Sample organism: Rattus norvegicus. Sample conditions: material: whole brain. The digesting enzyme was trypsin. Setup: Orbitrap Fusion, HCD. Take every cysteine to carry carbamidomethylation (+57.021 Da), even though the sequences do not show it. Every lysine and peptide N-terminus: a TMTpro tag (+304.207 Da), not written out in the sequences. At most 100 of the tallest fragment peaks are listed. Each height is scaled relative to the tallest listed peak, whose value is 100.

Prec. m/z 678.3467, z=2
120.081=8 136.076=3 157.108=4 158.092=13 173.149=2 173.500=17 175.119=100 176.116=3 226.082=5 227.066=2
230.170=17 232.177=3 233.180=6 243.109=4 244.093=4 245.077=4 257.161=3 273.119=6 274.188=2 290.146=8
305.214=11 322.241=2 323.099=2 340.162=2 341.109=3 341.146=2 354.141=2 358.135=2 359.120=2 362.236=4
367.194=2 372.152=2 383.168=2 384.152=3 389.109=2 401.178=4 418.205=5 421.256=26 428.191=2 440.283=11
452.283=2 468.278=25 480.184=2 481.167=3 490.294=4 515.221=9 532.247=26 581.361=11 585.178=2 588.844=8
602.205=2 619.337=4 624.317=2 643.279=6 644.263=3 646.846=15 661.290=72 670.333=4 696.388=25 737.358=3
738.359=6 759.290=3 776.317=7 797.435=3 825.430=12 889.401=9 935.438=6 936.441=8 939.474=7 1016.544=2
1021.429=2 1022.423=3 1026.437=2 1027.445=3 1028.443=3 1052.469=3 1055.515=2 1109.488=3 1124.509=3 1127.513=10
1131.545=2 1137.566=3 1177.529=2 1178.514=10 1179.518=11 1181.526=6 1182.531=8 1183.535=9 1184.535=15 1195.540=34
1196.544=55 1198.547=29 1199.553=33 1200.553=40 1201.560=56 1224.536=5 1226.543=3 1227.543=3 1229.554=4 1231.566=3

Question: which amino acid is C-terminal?
Arginine [R].

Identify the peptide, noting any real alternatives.
GQENSDFVR
How sure: very strong
Other candidates: none found

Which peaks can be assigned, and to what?
Imm-F at 120.081; y1-H2O at 157.108; y1-NH3 at 158.092; y1 at 175.119; y2-NH3 at 257.161; y2 at 274.188; whole tag at 305.214; b1 at 362.236; y3 at 421.256; b2 at 490.294; b3 at 619.337; y6 at 737.358; b6 at 935.438

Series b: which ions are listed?
b1, b2, b3 and b6.

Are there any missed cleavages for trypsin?
Zero missed sites.

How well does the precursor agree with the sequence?
Error -1.0 ppm vs. calculated m/z 678.3474.

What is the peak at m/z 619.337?
m/z 619.337 = b3; the first 3 residues (GQE), charge 1+.